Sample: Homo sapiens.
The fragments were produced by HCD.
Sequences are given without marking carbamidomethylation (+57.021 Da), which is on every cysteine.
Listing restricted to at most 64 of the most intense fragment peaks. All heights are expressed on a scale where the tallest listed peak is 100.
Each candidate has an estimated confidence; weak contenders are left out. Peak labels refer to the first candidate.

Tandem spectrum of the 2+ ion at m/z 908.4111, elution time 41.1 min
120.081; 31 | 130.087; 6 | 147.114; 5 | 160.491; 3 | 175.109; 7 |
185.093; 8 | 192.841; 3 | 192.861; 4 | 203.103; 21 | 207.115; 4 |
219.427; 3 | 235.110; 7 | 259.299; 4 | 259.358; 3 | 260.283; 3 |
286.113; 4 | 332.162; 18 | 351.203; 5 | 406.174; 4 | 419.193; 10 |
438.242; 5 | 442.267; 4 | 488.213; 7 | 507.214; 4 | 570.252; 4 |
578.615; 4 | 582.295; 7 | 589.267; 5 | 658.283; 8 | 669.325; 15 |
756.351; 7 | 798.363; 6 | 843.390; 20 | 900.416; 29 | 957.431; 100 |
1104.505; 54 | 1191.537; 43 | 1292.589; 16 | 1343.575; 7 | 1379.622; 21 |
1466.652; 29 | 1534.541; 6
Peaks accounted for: 120.081 = immonium F, 130.087 = y1-NH3, 147.114 = y1, 175.109 = a2, 185.093 = b2-H2O, 203.103 = b2, 207.115 = int(FS-CO), 235.110 = int(FS), 332.162 = b3-H2O, 351.203 = y3, 419.193 = b4-H2O, 438.242 = y4, 582.295 = y6, 669.325 = y7, 756.351 = y8, 798.363 = y17-H2O^2+, 843.390 = y9, 900.416 = y10, 957.431 = y11, 1104.505 = y12, 1191.537 = y13, 1292.589 = y14, 1379.622 = y15, 1466.652 = y16
Rank 1: TTFSSTSFGGSSSGSSGFK [firm, 99%]
Formula: C77H114N20O31
Explained intensity: 85%
Bonds covered: 15 of 18
Observed mass: 1814.808 Da